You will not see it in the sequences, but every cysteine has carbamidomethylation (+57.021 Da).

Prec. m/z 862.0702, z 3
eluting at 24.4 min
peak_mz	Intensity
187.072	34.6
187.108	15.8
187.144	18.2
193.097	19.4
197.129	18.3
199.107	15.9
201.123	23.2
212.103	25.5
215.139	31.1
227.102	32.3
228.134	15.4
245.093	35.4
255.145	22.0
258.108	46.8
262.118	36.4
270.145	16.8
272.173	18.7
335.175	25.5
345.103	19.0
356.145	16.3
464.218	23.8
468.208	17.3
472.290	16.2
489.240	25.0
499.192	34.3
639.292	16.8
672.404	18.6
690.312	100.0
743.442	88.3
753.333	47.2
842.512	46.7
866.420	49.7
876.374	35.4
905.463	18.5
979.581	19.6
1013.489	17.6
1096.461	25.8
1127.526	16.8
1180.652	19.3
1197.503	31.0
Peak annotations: y3 = 335.175, y4 = 464.218, y6 = 690.312, y8 = 876.374, y10 = 1096.461, y11 = 1197.503, b6 = 639.292, b7 = 753.333, b8 = 866.420, b9 = 1013.489, b10 = 1127.526, int. EPE = 356.145
Rank 1: IAHDMANIFNFITGYGEPEEGMK - 0.99
Mods: none
Elemental formula: C115H170N28O36S2
Monoisotopic mass: 2583.1774 Da
Mass error: +4.4 ppm
Explained intensity: 35%
Backbone bonds with an ion: 11 of 22
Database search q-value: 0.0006
Measured neutral mass: 2583.189 Da
Stretches of unproven order: I1-A6, F11-I12, G14-Y15, G16-E17, P18-E19, G21-K23

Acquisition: The digestion used trypsin. Acquired on Q Exactive with HCD.